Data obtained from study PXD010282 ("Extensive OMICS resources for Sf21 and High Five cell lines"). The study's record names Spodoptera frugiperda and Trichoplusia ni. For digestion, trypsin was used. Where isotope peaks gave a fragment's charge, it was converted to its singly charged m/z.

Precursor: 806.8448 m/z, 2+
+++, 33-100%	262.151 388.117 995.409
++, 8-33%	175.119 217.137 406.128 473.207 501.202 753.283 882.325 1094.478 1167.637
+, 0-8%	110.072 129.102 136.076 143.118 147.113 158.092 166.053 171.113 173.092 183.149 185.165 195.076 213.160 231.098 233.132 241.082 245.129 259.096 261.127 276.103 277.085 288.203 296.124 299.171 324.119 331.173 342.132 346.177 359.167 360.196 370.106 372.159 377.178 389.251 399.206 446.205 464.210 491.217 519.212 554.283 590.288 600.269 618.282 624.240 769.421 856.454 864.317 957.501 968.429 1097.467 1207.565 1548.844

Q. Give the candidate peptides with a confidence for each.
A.
1. EEM(+15.99)LVIEEC(+57.02)SN(+0.98)SR - very strong

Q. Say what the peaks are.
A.
ion	m/z
y2	262.15
b3-H2O	388.12
y8	995.41
b3	406.13
y7	882.33
y9	1094.48
b4-H2O	501.20
y1	175.12
y6	753.28
y5	624.24
y10	1207.57
b4	519.21
M(+15.99)L-CO internal	233.13
M(+15.99)LV internal	360.20
M(+15.99)L internal	261.13
y3	377.18
b2	259.10
EM(+15.99) internal	277.09
y3-H2O	359.17
y4	464.21
b3-CH4SO	342.13
b5	618.28
b2-H2O	241.08
y1-NH3	158.09
b5-H2O	600.27
b5-CH4SO	554.28
y7-H2O	864.32
LV-CO internal	185.17
a2	231.10
a4	491.22
LV internal	213.16
a5	590.29

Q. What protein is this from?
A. T-complex protein 1 subunit epsilon (LOC118279920, A0A9R0F2X2, Spodoptera frugiperda), residues 370 to 382 (not unique: other genes encoding it, 1).

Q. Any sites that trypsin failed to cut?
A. Count: 0.